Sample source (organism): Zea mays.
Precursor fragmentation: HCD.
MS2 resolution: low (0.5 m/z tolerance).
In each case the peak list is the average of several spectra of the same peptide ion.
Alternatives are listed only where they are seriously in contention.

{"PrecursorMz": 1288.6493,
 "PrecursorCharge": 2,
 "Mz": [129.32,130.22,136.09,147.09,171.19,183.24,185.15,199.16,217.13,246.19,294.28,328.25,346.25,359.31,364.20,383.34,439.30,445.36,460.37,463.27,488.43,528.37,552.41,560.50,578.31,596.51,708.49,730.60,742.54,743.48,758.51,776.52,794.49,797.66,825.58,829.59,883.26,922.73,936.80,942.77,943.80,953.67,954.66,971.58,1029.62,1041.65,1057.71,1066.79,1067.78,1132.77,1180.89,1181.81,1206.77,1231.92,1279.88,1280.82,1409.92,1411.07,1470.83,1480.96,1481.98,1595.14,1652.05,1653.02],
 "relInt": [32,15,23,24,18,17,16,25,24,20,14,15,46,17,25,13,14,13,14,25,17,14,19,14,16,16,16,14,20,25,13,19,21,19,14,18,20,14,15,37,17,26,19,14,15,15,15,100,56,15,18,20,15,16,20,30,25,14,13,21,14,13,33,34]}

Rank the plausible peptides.
1. DTFVDDTMGNAEVDIRPLVEIVK	very strong

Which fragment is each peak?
[(1066.79, "y9"), (1067.78, "y9 M+1"), (346.25, "b3-H2O"), (942.77, "y17++"), (1653.02, "y15 M+1"), (1652.05, "y15"), (1280.82, "y11"), (953.67, "y8"), (199.16, "b2-H2O"), (1409.92, "y12"), (364.20, "b3"), (463.27, "b4"), (147.09, "y1"), (217.13, "b2"), (1480.96, "y13"), (794.49, "b7"), (246.19, "y2"), (1181.81, "y10"), (1279.88, "precursor-H2O++"), (954.66, "y8 M+1"), (797.66, "y7"), (1180.89, "y21++"), (488.43, "y4"), (359.31, "y3"), (578.31, "b5"), (1057.71, "y19++"), (1411.07, "y12 M+1"), (1481.98, "y13 M+1"), (445.36, "b4-H2O")]